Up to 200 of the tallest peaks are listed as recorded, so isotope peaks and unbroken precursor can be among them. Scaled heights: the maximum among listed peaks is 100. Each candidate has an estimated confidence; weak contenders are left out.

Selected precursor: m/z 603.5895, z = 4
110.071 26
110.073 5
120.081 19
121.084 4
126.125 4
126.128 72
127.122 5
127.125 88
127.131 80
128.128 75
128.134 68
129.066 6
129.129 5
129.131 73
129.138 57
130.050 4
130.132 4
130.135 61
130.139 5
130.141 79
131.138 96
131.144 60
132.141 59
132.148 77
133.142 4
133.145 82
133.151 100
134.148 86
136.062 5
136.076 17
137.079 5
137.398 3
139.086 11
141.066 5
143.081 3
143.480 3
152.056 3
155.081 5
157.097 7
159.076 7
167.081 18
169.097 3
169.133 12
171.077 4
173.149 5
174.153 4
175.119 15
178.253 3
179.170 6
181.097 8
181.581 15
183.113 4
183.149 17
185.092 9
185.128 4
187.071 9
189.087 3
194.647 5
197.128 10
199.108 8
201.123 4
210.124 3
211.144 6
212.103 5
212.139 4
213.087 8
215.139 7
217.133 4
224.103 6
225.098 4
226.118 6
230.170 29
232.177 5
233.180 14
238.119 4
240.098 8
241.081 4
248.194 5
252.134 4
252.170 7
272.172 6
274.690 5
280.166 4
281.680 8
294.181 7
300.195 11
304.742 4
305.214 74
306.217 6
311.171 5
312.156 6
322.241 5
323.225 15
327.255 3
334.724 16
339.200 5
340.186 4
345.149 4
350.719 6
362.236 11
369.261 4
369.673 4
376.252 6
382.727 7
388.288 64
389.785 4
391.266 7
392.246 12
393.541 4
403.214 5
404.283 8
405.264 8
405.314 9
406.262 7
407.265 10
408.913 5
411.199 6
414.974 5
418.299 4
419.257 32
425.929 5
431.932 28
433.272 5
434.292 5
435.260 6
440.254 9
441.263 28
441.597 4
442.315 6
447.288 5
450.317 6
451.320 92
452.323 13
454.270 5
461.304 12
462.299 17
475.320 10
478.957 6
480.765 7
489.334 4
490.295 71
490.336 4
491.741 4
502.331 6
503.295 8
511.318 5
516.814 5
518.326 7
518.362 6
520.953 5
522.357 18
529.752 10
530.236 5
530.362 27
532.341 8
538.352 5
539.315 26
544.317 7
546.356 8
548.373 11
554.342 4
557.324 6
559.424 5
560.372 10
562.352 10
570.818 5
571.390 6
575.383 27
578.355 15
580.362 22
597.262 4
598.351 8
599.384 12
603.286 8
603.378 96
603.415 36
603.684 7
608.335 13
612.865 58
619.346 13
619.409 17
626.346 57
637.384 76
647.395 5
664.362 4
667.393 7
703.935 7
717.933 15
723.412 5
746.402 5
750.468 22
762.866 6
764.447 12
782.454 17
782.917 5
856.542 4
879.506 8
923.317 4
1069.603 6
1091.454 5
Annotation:
- y1 +K[TMTpro], 451.320
- y2 +E, 580.362
- y3 +G, 637.384
- y4 +L, 750.468
- y5 +E, 879.506
- b1 +[TMTpro]-S, 392.246
- b2 +F, 539.315
- b3 +S, 626.346
- b5 2+ +PK[TMTpro], 578.355
- y1-NH3, 434.292
- y2-H2O, 562.352
- y2-H2O 2+, 281.680
- b3-H2O, 608.335
- b6-H3PO4 2+, 612.865
- b8-H3PO4 2+, 717.933
- b9-H3PO4 2+, 782.454
- a2, 511.318
- a3, 598.351
- int(PLE), 340.186
- F immonium, 120.081
- intact tag, 305.214
- reporter, 126.125
- reporter, 126.128
- reporter, 127.122
- reporter, 127.125
- reporter, 127.131
- reporter, 128.128
- reporter, 128.134
- reporter, 129.129
- reporter, 129.131
- reporter, 129.138
- reporter, 130.132
- reporter, 130.135
- reporter, 130.139
- reporter, 130.141
- reporter, 131.138
- reporter, 131.144
- reporter, 132.141
- reporter, 132.148
- reporter, 133.142
- reporter, 133.145
- reporter, 133.151
- reporter, 134.148
- F immonium M+1, 121.084
- intact tag M+1, 306.217
- y1 M+1, 452.323
Proposed peptide: [TMTpro]-SFSPK[TMTpro]S[Phospho]PLELGEK[TMTpro] 99%
Mods: a TMTpro tag on the N-terminus, a TMTpro tag on K5, phosphorylation on S6 and a TMTpro tag on K13
Monoisotopic mass: 2410.3331 Da
Explained intensity: 56%
Bond coverage: 9 of 12
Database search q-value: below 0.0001
Protein: NGFI-A-binding protein 2 (NAB2, Q15742)
Position in protein: 157-169
Protein's organism: Homo sapiens
Neutral mass: 2410.329 Da

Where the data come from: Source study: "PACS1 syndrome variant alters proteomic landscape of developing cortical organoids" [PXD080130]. The sample material stems from Homo sapiens. Sample details: material: cortical organoids. Digest: trypsin. The peptide ions were fragmented by HCD; the mass spectrometer was Orbitrap Fusion Lumos.